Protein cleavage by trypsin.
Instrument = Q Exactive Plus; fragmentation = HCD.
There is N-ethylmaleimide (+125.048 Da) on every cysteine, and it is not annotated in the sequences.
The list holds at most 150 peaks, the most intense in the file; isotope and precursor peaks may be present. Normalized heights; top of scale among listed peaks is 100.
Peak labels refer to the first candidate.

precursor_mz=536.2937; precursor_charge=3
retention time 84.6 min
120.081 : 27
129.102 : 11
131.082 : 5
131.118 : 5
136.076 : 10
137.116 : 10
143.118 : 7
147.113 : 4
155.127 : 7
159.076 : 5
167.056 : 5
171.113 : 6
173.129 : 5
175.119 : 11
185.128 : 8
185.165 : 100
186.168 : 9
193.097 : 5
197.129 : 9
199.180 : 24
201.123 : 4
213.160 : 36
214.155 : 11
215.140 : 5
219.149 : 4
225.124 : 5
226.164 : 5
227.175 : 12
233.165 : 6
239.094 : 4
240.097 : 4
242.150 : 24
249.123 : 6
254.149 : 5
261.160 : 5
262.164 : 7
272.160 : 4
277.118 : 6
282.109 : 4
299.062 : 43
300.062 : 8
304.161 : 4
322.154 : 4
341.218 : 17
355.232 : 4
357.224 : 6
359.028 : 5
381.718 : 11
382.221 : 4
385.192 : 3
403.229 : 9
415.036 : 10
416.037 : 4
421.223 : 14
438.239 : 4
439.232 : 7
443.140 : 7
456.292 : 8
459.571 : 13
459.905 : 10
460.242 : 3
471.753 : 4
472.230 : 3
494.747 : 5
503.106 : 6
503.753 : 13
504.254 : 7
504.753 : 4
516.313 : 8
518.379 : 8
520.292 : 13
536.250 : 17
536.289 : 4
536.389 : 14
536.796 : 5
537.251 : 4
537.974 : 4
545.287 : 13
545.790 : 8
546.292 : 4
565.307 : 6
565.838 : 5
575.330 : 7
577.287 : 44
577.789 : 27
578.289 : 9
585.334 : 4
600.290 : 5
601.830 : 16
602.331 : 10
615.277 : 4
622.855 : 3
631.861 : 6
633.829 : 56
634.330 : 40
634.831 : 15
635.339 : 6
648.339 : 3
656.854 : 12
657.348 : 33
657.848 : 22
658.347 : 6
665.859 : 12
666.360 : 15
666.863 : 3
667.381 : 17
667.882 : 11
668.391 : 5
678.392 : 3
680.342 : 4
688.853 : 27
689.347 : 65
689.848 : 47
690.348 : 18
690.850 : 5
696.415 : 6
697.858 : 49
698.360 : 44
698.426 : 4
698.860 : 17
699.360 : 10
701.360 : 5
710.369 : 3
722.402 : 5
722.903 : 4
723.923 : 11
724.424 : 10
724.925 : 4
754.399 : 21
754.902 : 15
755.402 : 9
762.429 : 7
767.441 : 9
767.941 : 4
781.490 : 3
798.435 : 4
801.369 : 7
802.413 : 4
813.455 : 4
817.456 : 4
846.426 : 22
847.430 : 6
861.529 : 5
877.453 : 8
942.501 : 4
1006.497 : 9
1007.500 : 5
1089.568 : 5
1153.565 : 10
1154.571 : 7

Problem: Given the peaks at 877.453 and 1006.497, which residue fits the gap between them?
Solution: Gap of 129.044 observed, consistent with residue mass 129.043 for glutamate (E).

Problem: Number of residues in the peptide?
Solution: It has 13 residues.

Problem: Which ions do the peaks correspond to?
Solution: 120.081: imm. F, 175.119: y(1), 185.165: a(2), 186.168: a(2) iso1, 213.160: b(2), 214.155: int. LQ-CO, 233.165: int. LF-CO, 242.150: int. LQ, 249.123: int. FE-CO, 261.160: int. LF, 277.118: int. FE, 322.154: y(2), 341.218: b(3), 355.232: int. LQL, 357.224: y(3)-CH4SO, 381.718: y(6)^2+, 382.221: y(6)^2+ iso1, 421.223: y(3), 439.232: y(7)^2+, 456.292: y(4)-CH4SO, 471.753: y(8)-CH4SO^2+, 494.747: y(8)-H2O^2+, 503.753: y(8)^2+, 504.254: y(8)^2+ iso1, 504.753: y(8)^2+ iso2, 520.292: y(4), 536.289: p^3+, 545.287: y(9)-CH4SO^2+, 545.790: y(9)-CH4SO^2+ iso1, 546.292: y(9)-CH4SO^2+ iso2, 577.287: y(9)^2+, 577.789: y(9)^2+ iso1, 578.289: y(9)^2+ iso2, 601.830: y(10)-CH4SO^2+, 602.331: y(10)-CH4SO^2+ iso1, 633.829: y(10)^2+, 634.330: y(10)^2+ iso1, 634.831: y(10)^2+ iso2, 665.859: y(11)-CH4SO^2+, 666.360: y(11)-CH4SO^2+ iso1, 666.863: y(11)-CH4SO^2+ iso2, 688.853: y(11)-H2O^2+, 689.347: y(11)-NH3^2+, 689.848: y(11)-NH3^2+ iso1, 690.348: y(11)-NH3^2+ iso2, 690.850: y(11)-NH3^2+ iso3, 697.858: y(11)^2+, 698.360: y(11)^2+ iso1, 698.426: y(6)-CH4SO, 698.860: y(11)^2+ iso2, 699.360: y(11)^2+ iso3, 722.402: y(12)-CH4SO^2+, 722.903: y(12)-CH4SO^2+ iso1, 754.399: y(12)^2+, 754.902: y(12)^2+ iso1, 755.402: y(12)^2+ iso2, 762.429: y(6), 813.455: y(7)-CH4SO, 877.453: y(7), 942.501: y(8)-CH4SO, 1006.497: y(8), 1007.500: y(8) iso1, 1089.568: y(9)-CH4SO, 1153.565: y(9), 1154.571: y(9) iso1

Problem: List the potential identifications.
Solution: VLQLFEDNKVVM(ox)R
Confidence: confident

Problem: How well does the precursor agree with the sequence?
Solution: The deviation from the calculated m/z of 536.2922 is +2.7 ppm.

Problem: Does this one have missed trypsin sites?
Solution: 1 missed, following K9.

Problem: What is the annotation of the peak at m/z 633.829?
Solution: That peak, m/z 633.829, is y(10)^2+: the last 10 residues (LFEDNKVVMR), charge 2+.

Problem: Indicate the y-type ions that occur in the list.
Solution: y1, y2, y3, y4, y6, y7, y8, y9, y10, y11 and y12.